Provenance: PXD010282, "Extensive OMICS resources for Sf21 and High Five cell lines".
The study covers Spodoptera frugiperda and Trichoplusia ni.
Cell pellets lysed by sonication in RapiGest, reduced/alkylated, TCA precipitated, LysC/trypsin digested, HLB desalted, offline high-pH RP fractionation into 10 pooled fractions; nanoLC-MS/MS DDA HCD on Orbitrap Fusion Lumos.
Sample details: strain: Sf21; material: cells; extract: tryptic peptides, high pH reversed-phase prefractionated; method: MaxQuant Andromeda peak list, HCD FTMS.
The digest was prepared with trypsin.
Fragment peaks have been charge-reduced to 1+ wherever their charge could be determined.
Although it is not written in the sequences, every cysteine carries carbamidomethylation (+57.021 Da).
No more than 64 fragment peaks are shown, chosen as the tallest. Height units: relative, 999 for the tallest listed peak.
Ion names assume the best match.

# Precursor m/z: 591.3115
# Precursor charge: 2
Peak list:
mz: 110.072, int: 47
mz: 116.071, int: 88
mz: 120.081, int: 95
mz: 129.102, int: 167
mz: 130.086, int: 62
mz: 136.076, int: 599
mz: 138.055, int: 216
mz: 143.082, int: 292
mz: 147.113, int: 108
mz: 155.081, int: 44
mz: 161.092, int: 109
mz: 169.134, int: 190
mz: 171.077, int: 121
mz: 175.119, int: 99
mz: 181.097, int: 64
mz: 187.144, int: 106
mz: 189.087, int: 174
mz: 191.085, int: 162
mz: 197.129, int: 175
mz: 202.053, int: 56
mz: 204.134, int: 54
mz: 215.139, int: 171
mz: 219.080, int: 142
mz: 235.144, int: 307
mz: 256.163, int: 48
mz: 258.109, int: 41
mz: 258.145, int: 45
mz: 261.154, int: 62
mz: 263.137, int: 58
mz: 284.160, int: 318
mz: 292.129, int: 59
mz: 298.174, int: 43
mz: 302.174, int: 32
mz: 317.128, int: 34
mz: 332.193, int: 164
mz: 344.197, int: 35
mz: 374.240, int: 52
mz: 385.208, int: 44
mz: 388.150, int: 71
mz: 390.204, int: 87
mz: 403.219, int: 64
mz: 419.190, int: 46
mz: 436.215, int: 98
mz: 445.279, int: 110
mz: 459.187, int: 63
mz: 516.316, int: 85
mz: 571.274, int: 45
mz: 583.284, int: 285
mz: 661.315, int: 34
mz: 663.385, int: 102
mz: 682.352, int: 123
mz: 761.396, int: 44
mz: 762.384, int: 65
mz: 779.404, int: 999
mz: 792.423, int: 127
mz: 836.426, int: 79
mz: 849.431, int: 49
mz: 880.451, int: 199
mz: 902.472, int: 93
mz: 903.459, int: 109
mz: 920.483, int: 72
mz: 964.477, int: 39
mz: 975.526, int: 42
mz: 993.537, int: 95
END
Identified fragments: 175.119 y1 | 436.215 y4 | 583.284 y5 | 682.352 y6 | 779.404 y7 | 390.204 y7(2+) | 880.451 y8 | 993.537 y9 | 189.087 b2 | 302.174 b3 | 403.219 b4 | 419.190 y4-NH3 | 761.396 y7-H2O | 762.384 y7-NH3 | 975.526 y9-H2O | 171.077 b2-H2O | 284.160 b3-H2O | 385.208 b4-H2O | 161.092 a2 | 169.134 internal-PV-CO | 187.144 internal-TL-CO | 197.129 internal-PV | 215.139 internal-TL | 298.174 internal-TPV | 344.197 internal-PVF | 120.081 imm F
Sequences that fit: {"STLTPVFSSSR": "99%"}
Mods: none
Calculated mass: 1180.6088 Da
Intensity explained: 49%
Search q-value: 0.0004
Observed mass: 1180.608 Da